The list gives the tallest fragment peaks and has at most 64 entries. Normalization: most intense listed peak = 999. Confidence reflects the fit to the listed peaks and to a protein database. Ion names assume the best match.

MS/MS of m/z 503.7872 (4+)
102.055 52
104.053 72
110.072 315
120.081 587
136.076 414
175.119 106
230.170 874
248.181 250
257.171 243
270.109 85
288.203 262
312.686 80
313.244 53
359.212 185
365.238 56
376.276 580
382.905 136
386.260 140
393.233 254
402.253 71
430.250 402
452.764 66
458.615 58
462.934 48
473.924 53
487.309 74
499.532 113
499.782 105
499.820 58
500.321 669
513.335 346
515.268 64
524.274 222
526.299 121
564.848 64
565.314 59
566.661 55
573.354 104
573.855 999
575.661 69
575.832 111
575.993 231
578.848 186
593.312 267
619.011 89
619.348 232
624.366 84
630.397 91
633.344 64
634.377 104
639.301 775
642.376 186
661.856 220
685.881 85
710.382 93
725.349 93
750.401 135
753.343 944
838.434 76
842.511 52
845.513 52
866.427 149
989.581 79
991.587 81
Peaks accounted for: y1 = 376.276, y2 = 513.335, y2 2+ = 257.171, y3 = 642.376, y4 2+ = 500.321, y5 2+ = 573.855, y5 3+ = 382.905, y6 2+ = 630.397, y7 3+ = 458.615, b1 = 393.233, b2 = 524.274, b3 = 639.301, b4 = 753.343, b5 = 866.427, b7 2+ = 685.881, b8 2+ = 750.401, y3-H2O = 624.366, y3-H2O 2+ = 312.686, y5-H2O 2+ = 564.848, a1 = 365.238, a4 = 725.349, a5 = 838.434, parent-NH3 4+ = 499.532, int K[TMT6plex]E = 487.309, int FK[TMT6plex]E = 634.377, immonium E = 102.055, immonium M = 104.053, immonium H = 110.072, immonium F = 120.081, immonium Y = 136.076, tag ion = 230.170, parent-NH3 4+ M+1 = 499.782
Best hit: [TMT6plex]-YMDNIFK[TMT6plex]EHK[TMT6plex]
Match confidence: 99%
Elemental formula: C84[13C]12H149N18[15N]3O23S | Monoisotopic mass: 2011.1170 Da | Error: +1.4 ppm | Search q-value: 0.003 | Neutral mass: 2011.120 Da | Order not shown by the fragments: none

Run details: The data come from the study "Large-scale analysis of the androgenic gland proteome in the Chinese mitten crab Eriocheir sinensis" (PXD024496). Sample source (organism): Eriocheir sinensis. Sample details: material: androgenic gland. Enzyme used for proteolysis: trypsin. The spectra come from Q Exactive HF, and fragmentation was by HCD.